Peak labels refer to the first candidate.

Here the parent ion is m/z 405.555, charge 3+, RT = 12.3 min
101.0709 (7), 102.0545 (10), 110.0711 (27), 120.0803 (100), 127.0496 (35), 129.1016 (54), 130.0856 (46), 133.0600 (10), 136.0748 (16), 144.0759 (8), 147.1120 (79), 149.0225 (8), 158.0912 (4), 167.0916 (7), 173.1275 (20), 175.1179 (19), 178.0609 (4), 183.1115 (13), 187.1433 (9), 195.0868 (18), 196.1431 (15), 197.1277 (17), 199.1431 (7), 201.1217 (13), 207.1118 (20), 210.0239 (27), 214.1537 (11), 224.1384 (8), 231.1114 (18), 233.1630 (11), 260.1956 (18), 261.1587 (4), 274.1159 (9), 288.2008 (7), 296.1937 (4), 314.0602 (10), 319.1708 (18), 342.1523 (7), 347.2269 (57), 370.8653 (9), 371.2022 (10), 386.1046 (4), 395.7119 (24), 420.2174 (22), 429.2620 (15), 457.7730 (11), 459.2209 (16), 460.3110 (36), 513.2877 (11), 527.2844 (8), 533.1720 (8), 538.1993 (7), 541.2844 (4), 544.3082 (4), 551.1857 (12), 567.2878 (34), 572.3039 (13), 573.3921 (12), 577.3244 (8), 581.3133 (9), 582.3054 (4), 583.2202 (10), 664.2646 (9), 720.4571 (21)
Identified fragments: 102.0545 (immonium E) | 110.0711 (immonium H) | 120.0803 (immonium F) | 129.1016 (y1-H2O) | 130.0856 (y1-NH3) | 144.0759 (a1) | 147.1120 (y1) | 167.0916 (internal GH-CO) | 173.1275 (internal IS-CO) | 183.1115 (internal IS-H2O) | 195.0868 (internal GH) | 201.1217 (internal IS) | 233.1630 (internal FI-CO) | 260.1956 (y2) | 261.1587 (internal FI) | 342.1523 (internal GHF) | 347.2269 (y3) | 429.2620 (y7++) | 457.7730 (y8++) | 460.3110 (y4) | 513.2877 (y9-H2O++) | 573.3921 (y5) | 720.4571 (y6)
Top hit: (cam)-NEGHFIISIK
Probability correct: 0.45
Close rivals: NE(cam)GHFIISIK 0.25
The site of the modification is ambiguous.

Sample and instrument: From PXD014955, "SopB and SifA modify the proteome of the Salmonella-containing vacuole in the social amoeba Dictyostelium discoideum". Species in the dataset: Dictyostelium discoideum and Salmonella enterica subsp. enterica serovar Typhimurium str. 14028S. Sample details: fraction: gel slice 6. The protease used was trypsin. The fragmentation method was HCD, and the measurements were made on Q Exactive.